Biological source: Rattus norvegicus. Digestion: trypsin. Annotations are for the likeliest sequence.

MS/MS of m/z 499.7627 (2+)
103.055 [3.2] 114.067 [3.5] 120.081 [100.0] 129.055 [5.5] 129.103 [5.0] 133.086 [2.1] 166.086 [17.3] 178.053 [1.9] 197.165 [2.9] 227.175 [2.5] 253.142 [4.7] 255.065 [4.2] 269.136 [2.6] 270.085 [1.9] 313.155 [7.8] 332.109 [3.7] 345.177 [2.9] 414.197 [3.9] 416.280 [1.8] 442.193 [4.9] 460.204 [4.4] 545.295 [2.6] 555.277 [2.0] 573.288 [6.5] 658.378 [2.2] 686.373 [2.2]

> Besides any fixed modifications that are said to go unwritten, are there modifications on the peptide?
No, none to report.

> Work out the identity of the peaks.
166.086 → y1 +F
313.155 → y2 +F
345.177 → b3 +KTD
460.204 → b4 +D
573.288 → b5 +I
686.373 → b6 +I
442.193 → b4-H2O
555.277 → b5-H2O
545.295 → a5
658.378 → a6
227.175 → II internal
332.109 → TDD internal
120.081 → immonium F

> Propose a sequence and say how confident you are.
1) KTDDIIFF [confident]